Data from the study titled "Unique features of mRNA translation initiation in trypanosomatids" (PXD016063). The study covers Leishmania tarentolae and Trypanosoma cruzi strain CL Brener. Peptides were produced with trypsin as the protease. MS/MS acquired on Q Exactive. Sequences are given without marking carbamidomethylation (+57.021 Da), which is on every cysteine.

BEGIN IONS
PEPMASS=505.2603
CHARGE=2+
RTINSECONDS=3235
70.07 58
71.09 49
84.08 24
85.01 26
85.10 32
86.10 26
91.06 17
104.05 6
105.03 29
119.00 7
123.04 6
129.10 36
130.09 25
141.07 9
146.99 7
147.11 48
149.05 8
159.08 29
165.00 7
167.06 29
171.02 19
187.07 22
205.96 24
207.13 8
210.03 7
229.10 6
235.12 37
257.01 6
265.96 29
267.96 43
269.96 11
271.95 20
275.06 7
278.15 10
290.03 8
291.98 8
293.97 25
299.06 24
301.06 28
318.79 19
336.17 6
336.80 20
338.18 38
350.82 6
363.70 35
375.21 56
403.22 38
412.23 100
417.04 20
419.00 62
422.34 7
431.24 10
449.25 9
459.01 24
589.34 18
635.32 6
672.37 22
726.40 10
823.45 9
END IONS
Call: GEPHTIPMK (confident)
PTMs: none
Chemical formula: C44H72N12O13S
Mass error: -0.2 ppm
Cleavages seen: 6 of 8
Observed mass: 1008.506 Da
Termini: one end was not made by the enzyme
Annotation:
- y1 +K, 147.11
- y2 +M, 278.15
- y3 +P, 375.21
- y5 +TI, 589.34
- y6 +H, 726.40
- y6++, 363.70
- y7 +P, 823.45
- y7++, 412.23
- b2 +GE, 187.07
- b6, 635.32
- y1-H2O, 129.10
- y1-NH3, 130.09
- y7-H2O++, 403.22
- a2, 159.08
- internal-PHT, 336.17
- internal-PHTI, 449.25
- imm(P), 70.07
- imm(K-NH3), 84.08
- imm(L/I), 86.10
- imm(M), 104.05